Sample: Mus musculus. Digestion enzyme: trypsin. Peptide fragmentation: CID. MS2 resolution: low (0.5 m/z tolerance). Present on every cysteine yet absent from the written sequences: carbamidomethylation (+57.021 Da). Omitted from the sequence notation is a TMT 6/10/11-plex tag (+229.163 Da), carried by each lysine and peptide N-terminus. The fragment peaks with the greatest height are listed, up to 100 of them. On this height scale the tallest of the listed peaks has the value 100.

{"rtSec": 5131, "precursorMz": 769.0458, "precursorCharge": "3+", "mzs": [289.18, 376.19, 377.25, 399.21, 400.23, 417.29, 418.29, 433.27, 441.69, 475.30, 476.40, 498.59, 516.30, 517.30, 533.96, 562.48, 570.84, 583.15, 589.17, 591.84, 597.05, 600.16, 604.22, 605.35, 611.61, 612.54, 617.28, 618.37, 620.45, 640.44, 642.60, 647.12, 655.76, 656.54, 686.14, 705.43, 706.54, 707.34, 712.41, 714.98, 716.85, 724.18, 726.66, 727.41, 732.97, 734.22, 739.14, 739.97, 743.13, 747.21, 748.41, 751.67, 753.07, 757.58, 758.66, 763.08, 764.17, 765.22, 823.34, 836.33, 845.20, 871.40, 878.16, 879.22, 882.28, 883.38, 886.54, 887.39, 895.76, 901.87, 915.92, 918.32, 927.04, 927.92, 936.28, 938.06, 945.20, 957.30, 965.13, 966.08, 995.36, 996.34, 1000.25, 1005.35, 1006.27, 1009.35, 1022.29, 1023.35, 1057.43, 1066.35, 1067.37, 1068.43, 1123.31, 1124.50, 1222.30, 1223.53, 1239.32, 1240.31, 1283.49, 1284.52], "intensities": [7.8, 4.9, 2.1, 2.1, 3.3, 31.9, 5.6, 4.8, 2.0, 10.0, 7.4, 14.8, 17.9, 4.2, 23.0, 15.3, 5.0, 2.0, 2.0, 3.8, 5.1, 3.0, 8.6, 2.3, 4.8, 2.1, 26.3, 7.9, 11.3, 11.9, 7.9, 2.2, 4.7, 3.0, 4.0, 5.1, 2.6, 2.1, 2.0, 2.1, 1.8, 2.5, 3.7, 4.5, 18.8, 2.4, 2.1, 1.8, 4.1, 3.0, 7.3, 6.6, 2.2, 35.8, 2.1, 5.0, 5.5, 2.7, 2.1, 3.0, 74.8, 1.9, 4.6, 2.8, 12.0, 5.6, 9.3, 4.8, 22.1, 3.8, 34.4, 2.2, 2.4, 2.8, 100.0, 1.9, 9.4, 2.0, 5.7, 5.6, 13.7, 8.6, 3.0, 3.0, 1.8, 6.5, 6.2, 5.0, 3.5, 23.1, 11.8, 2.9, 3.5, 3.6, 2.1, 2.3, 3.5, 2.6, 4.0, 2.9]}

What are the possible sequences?
NFLYDIAGCSGNFTVQNR
Est. probability: 99%

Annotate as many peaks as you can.
y3 417.29; y3 13C 418.29; y4 516.30; y4 13C 517.30; b7^2 533.96; y10^2 591.84; b3 604.22; b3 13C 605.35; y5 617.28; y5 13C 618.37; y11^2 620.45; y12^2 655.76; y6 764.17; y6 13C 765.22; b13^2 845.20; b5 882.28; b5 13C 883.38; b14-H2O^2 886.54; b14^2 895.76; b15-H2O^2 936.28; b15^2 945.20; b6 995.36; b6 13C 996.34; y9 1022.29; y9 13C 1023.35; b7 1066.35; b7 13C 1067.37; y11 1239.32; y11 13C 1240.31; b9 1283.49; b9 13C 1284.52

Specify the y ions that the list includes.
y3, y4, y5, y6, y9, y10, y11 and y12.

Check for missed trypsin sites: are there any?
There are none.

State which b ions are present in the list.
b3, b5, b6, b7, b9, b13, b14 and b15.